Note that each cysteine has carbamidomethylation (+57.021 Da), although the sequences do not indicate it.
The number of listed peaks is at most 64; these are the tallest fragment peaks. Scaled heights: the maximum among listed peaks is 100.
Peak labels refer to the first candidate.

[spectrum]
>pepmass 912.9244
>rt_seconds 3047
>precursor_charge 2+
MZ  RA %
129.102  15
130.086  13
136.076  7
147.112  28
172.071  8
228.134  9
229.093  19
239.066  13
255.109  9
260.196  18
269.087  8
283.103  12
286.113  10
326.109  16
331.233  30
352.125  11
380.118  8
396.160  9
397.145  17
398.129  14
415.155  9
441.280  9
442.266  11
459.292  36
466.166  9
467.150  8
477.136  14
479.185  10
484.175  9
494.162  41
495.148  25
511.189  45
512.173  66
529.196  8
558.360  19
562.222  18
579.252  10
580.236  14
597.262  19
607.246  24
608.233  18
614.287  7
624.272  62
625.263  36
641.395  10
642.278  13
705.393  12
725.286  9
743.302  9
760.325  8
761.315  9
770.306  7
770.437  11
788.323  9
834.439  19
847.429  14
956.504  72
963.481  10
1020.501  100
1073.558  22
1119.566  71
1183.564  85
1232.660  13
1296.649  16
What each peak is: 147.112 is y1; 260.196 is y2; 331.233 is y3; 459.292 is y4; 558.360 is y5; 705.393 is y6; 834.439 is y7; 963.481 is y8; 1020.501 is y9; 1183.564 is y10; 1296.649 is y11; 415.155 is b5; 529.196 is b6; 642.278 is b7; 129.102 is y1-H2O; 130.086 is y1-NH3; 441.280 is y4-H2O; 442.266 is y4-NH3; 641.395 is y6-CH4SO; 770.437 is y7-CH4SO; 956.504 is y9-CH4SO; 1119.566 is y10-CH4SO; 283.103 is b4-H2O; 397.145 is b5-H2O; 398.129 is b5-NH3; 511.189 is b6-H2O; 512.173 is b6-NH3; 624.272 is b7-H2O; 625.263 is b7-NH3; 788.323 is b8-NH3; 614.287 is a7; 172.071 is int. GN; 228.134 is int. NL; 229.093 is int. NN; 286.113 is int. GNN; 136.076 is imm Y
Rank 1: EGGGNNLYGEEM[Oxidation]VQALK
Confidence: 99%
Mods: oxidation on M12
Bonds covered: 12 of 16
Source protein: Glutathione synthetase (GSS, P48637)
Residues: 368-384
Protein's organism: Homo sapiens
Measured neutral mass: 1823.834 Da

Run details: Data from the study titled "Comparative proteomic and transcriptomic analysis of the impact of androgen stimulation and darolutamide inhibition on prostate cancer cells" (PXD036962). The sample derives from Homo sapiens. Sample details: strain: VCaP; material: prostate cancer cell line. The proteins underwent trypsin digestion. Mass spectrometer Q Exactive Plus, fragmentation HCD.